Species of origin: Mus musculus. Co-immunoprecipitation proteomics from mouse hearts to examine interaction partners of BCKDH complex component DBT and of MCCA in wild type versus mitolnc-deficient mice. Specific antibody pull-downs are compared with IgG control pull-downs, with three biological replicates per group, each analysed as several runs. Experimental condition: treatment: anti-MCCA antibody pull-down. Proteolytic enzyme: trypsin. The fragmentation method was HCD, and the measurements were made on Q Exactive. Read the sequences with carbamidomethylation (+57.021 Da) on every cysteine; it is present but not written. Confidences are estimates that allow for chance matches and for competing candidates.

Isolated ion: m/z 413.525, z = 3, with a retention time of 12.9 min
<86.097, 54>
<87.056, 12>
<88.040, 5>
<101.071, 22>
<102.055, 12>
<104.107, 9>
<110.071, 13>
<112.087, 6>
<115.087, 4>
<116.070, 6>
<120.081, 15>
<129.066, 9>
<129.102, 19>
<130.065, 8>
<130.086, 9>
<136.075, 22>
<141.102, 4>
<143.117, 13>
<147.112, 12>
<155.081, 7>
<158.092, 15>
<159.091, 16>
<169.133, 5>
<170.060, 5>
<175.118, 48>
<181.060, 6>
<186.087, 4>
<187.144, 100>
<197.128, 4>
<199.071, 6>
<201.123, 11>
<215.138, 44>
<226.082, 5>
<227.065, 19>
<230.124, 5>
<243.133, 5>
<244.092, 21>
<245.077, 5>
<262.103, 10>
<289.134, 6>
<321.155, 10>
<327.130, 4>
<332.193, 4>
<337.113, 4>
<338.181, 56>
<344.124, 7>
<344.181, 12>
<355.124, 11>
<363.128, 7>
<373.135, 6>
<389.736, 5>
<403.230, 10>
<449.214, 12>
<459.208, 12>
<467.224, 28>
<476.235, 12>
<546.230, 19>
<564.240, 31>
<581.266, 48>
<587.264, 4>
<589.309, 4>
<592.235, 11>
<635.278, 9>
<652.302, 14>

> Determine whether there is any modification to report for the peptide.
Nope.

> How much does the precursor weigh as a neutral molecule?
Evaluating 3 × (m/z − 1.00728) gives 1237.553 Da.

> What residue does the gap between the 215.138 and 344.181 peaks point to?
Peak-to-peak difference 129.043; matches glutamate (E), residue mass 129.043.

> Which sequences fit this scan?
  TLEDQANEYR | 99%

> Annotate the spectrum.
m/z 175.118: y1
m/z 338.181: y2
m/z 467.224: y3
m/z 581.266: y4
m/z 652.302: y5
m/z 215.138: b2
m/z 344.181: b3
m/z 459.208: b4
m/z 587.264: b5
m/z 158.092: y1-NH3
m/z 321.155: y2-NH3
m/z 449.214: y3-H2O
m/z 564.240: y4-NH3
m/z 635.278: y5-NH3
m/z 197.128: b2-H2O
m/z 187.144: a2
m/z 186.087: int(AN)
m/z 227.065: int(ED-H2O)
m/z 243.133: int(LE)
m/z 244.092: int(DQ)
m/z 245.077: int(ED)
m/z 355.124: int(EDQ-H2O)
m/z 373.135: int(EDQ)
m/z 86.097: imm L/I
m/z 87.056: imm N
m/z 88.040: imm D
m/z 101.071: imm Q
m/z 102.055: imm E
m/z 112.087: imm R-NH3
m/z 136.075: imm Y